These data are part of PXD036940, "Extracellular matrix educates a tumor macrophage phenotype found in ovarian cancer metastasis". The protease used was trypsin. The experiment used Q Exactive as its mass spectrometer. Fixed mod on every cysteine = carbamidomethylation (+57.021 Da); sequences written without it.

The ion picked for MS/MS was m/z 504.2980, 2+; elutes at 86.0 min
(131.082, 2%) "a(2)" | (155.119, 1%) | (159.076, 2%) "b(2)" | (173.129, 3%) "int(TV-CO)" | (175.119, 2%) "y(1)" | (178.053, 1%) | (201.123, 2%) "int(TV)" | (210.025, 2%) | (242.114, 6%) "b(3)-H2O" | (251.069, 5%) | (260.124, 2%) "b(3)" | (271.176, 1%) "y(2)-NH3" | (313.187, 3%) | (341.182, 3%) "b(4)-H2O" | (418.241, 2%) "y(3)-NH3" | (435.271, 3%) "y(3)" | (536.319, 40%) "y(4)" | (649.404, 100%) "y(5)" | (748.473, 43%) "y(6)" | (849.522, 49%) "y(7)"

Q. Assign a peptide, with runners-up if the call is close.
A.
1) SATVLTFLR | 99%

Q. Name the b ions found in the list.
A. b2 and b3.

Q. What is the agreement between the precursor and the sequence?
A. Theoretical m/z 504.2978; mass error +0.3 ppm.

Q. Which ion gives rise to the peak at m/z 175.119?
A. The annotation at m/z 175.119 is y(1), which stands for the last residue (R), charge 1+.